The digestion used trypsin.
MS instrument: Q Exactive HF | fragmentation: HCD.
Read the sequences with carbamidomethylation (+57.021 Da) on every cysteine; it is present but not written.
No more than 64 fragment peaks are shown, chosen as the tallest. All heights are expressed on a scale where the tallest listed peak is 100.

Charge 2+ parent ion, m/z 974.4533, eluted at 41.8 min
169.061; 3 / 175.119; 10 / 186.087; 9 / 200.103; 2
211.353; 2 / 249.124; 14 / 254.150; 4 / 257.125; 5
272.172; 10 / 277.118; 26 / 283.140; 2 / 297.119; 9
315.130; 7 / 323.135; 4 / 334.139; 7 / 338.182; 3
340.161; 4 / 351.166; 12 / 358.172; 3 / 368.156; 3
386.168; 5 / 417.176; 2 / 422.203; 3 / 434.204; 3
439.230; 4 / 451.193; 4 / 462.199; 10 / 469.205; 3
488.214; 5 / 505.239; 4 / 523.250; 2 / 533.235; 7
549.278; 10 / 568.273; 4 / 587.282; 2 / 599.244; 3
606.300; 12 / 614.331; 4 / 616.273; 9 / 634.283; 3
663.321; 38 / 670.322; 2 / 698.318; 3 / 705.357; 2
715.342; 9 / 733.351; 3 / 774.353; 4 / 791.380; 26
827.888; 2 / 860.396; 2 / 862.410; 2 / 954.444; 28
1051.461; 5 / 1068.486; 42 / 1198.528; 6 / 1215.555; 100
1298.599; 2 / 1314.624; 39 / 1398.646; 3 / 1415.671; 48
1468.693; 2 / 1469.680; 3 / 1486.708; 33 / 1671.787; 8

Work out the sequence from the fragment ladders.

The neutral mass calculated from the precursor m/z 974.4533 and charge 2+ is 1946.892 Da.

With water plus a proton (19.018) as the starting point, the y ladder from the C-terminus reads:
y1 175.119: +156.101 = R
y2 338.182: +163.063 = Y
y4 549.278: +211.096 = a gap that may be N + P (this step gives no order)
y5 606.300: +57.022 = G
y6 663.321: +57.021 = G
y7 791.380: +128.059 = Q
y8 954.444: +163.064 = Y
y9 1068.486: +114.042 = N
y10 1215.555: +147.069 = F
y11 1314.624: +99.069 = V
y12 1415.671: +101.047 = T
y13 1486.708: +71.037 = A
y15 1671.787: +185.079 = a gap that may be A + N, or G + Q (this step gives no order)
Remainder from the last y ion to MH+: 276.11 = a gap that may be E + F (this step gives no order)

Start at 1.007 (a proton) and follow the b series from the N-terminus:
b2 277.118: +276.111 = a gap that may be E + F (this step gives no order)
b3 334.139: +57.021 = G
b4 462.199: +128.060 = Q
b5 533.235: +71.036 = A
b6 634.283: +101.048 = T
b7 733.351: +99.068 = V

Sequence with mass gaps: <gap 276.111>GQATVFNYQGG<gap 211.096>YR.

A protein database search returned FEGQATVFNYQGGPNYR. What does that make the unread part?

- FE: calculated 276.111, observed 276.111
- PN: calculated 211.096, observed 211.096
The peptide's calculated mass is 1946.891 Da.

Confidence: 0.99
Peaks accounted for: 175.12: y1, 338.18: y2, 549.28: y4, 606.30: y5, 663.32: y6, 791.38: y7, 954.44: y8, 1068.49: y9, 1215.56: y10, 1314.62: y11, 1415.67: y12, 1486.71: y13, 1671.79: y15, 277.12: b2, 334.14: b3, 462.20: b4, 533.24: b5, 634.28: b6, 733.35: b7, 774.35: y7-NH3, 1051.46: y9-NH3, 1198.53: y10-NH3, 1398.65: y12-NH3, 1468.69: y13-H2O, 1469.68: y13-NH3, 827.89: y15-NH3++, 616.27: b6-H2O, 715.34: b7-H2O, 862.41: b8-H2O, 249.12: a2, 434.20: a4, 505.24: a5, 705.36: a7, 186.09: internal-GQ, 200.10: internal-QA, 257.13: internal-GQA, 297.12: internal-EGQ-H2O, 315.13: internal-EGQ, 340.16: internal-QGGP, 358.17: internal-GQAT, 386.17: internal-EGQA